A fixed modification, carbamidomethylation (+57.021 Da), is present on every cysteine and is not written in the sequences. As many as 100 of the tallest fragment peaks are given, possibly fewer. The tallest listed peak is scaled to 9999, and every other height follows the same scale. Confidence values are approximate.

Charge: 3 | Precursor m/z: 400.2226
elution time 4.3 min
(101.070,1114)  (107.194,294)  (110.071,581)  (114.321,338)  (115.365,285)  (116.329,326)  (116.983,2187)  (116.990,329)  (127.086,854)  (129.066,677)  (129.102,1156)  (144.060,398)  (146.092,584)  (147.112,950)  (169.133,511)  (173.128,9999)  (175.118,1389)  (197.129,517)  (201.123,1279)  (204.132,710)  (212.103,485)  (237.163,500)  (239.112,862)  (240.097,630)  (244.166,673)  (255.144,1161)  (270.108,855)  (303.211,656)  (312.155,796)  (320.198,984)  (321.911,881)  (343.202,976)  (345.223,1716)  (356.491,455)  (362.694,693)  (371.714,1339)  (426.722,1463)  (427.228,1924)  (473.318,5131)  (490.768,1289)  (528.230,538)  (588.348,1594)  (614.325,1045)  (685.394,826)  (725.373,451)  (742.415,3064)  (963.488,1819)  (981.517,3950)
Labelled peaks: y1 +K = 147.11; y2 +R = 303.21; y4 +GL = 473.32; y4^2 = 237.16; y5 +D = 588.35; y6 +P = 685.39; y6^2 = 343.20; y7 +G = 742.42; y7^2 = 371.71; b2 +SL = 201.12; y1-H2O = 129.10; y8-NH3^2 = 427.23; y9-NH3 = 981.52; y9-H2O^2 = 490.77; b3-NH3 = 312.16; a2 = 173.13; internal GPD = 270.11; imm Q = 101.07
Candidate: SLQQGPDGLRK
Match confidence: near certain
Modified residues: none
Calculated monoisotopic mass: 1197.6466 Da
Precursor mass error: -0.5 ppm
Explained intensity: 61%
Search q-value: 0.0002
Precursor neutral mass: 1197.646 Da

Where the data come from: The protease here was trypsin. Acquisition instrument: Orbitrap Fusion Lumos.